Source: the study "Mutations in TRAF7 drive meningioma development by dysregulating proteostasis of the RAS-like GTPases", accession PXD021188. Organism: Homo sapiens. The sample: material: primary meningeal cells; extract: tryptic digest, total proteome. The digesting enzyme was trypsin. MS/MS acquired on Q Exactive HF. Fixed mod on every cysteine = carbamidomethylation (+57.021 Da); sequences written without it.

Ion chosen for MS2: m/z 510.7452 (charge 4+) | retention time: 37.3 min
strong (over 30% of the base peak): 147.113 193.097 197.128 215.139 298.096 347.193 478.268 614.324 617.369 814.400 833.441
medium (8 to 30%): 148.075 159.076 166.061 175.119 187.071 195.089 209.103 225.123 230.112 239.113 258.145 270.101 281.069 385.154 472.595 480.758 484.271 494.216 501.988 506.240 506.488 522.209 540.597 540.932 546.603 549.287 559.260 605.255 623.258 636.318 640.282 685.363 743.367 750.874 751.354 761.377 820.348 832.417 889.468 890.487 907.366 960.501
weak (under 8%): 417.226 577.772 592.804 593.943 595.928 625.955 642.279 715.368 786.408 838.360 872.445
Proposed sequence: ELCHTQSSHASLRADAEK
Confidence: 99%
Modifications: only the fixed ones | Theoretical neutral mass: 2038.9491 Da | Precursor mass error: +1.3 ppm | Intensity explained: 39% | Protein match: Ribosome-binding protein 1 (RRBP1, Q9P2E9) | Position in protein: 890-907 | Species: Homo sapiens
Fragment assignments: 147.113 [y1]; 215.139 [a2]; 225.123 [b2-18]; 258.145 [y2-18]; 347.193 [y3]; 385.154 [b3-18]; 480.758 [y9^2+]; 506.240 [precursor-18^4+]; 506.488 [precursor-17^4+]; 522.209 [b4-18]; 546.603 [y15^3+]; 549.287 [y10^2+]; 592.804 [y11^2+]; 623.258 [b5-18]; 636.318 [y12^2+]; 750.874 [y14^2+]; 838.360 [b7-18]; 872.445 [y8-17]; 889.468 [y8]; 960.501 [y9]